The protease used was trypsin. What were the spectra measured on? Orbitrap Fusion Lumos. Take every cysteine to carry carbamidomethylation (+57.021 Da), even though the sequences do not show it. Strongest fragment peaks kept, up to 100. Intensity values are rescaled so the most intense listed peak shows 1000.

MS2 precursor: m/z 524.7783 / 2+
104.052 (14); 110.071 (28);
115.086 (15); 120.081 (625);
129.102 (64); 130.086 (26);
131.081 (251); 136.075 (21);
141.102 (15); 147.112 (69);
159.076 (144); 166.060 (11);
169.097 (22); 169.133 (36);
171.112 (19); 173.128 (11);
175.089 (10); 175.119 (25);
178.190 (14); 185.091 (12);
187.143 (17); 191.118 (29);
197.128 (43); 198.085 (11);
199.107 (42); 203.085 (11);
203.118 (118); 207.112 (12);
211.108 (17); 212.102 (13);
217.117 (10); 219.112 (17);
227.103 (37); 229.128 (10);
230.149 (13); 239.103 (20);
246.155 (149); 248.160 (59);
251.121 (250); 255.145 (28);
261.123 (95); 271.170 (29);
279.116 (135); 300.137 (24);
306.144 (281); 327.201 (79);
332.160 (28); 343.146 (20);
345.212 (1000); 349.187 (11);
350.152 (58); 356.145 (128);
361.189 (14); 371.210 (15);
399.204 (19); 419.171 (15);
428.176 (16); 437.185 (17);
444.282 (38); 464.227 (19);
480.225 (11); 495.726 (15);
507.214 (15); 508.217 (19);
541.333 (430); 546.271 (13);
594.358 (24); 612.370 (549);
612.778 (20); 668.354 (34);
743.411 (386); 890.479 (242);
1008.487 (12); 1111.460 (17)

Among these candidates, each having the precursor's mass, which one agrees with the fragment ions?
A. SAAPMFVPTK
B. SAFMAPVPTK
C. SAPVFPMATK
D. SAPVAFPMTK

B fits best.

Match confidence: secure, 99%
Assigned peaks: 345.212 is y3 | 120.081 is F immonium | 612.370 is y6 | 541.333 is y5 | 743.411 is y7 | 306.144 is b3 | 131.081 is a2 | 251.121 is internal FM-CO | 890.479 is y8 | 159.076 is b2 | 279.116 is internal FM | 327.201 is y3-H2O | 147.112 is y1 | 129.102 is y1-H2O | 248.160 is y2 | 350.152 is internal AFM | 197.128 is internal PV | 199.107 is internal PT | 444.282 is y4 | 169.133 is internal PV-CO | 191.118 is internal AF-CO | 271.170 is y5++ | 130.086 is y1-NH3 | 594.358 is y6-H2O | 300.137 is internal MAP | 169.097 is internal AP | 171.112 is internal PT-CO | 508.217 is b5 | 399.204 is internal MAPV | 437.185 is b4 | 219.112 is internal AF | 419.171 is b4-H2O | 141.102 is internal AP-CO | 104.052 is M immonium | 230.149 is y2-H2O | 203.085 is internal MA | 480.225 is a5 | 175.089 is internal MA-CO